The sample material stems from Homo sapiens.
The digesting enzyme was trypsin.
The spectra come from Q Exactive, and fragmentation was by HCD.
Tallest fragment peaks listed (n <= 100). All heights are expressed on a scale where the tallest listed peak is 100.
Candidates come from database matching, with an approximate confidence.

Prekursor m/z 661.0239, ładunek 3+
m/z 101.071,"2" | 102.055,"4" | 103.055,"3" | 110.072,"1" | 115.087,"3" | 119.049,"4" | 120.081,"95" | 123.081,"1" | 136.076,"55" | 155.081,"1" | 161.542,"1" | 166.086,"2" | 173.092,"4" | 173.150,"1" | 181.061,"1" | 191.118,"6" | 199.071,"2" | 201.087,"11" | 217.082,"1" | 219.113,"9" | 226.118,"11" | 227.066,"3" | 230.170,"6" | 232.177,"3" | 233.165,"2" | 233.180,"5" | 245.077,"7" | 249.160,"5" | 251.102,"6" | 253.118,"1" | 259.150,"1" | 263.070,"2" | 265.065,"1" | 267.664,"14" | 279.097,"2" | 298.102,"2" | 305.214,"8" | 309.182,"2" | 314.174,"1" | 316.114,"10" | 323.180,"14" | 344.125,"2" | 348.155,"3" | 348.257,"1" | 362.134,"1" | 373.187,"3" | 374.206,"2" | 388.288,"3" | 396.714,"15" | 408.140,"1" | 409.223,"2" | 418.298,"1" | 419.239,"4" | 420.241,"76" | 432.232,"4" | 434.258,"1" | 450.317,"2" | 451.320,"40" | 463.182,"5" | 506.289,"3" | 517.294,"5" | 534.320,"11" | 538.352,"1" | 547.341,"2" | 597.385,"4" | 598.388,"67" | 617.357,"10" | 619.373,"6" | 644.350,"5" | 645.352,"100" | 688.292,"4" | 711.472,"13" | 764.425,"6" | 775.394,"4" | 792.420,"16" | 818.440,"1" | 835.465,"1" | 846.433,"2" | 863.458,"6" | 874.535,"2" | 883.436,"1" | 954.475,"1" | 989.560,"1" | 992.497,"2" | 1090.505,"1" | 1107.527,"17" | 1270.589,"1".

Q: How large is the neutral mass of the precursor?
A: The calculation (m/z − 1.00728) × 3 returns 1980.050 Da.

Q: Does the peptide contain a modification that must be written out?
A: Yes. Present: a TMTpro tag on the N-terminus and a TMTpro tag on K11.

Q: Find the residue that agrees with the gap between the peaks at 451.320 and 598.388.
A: The peaks are 147.068 apart, matching phenylalanine (F) with residue mass 147.068.

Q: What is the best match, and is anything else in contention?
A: (+304.21)-DPQFAEDYIFK(+304.21) [99%]

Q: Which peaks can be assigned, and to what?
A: 101.071 imm(Q) | 102.055 imm(E) | 120.081 imm(F) | 136.076 imm(Y) | 173.092 internal-AE-CO | 191.118 internal-FA-CO | 201.087 internal-AE | 217.082 internal-ED-CO | 219.113 internal-FA | 226.118 internal-PQ | 227.066 internal-ED-H2O | 245.077 internal-ED | 251.102 internal-DY-CO | 279.097 internal-DY | 298.102 internal-AED-H2O | 305.214 cleaved tag | 316.114 internal-AED | 348.155 internal-FAE | 373.187 internal-PQF | 408.140 internal-EDY | 420.241 b_1 | 451.320 y_1 | 463.182 internal-FAED | 517.294 b_2 | 598.388 y_2 | 617.357 a_3 | 645.352 b_3 | 688.292 internal-PQFAED | 711.472 y_3 | 764.425 a_4 | 775.394 b_4-NH3 | 792.420 b_4 | 835.465 a_5 | 846.433 b_5-NH3 | 863.458 b_5 | 874.535 y_4 | 989.560 y_5 | 992.497 b_6 | 1090.505 b_7-NH3 | 1107.527 b_7 | 1270.589 b_8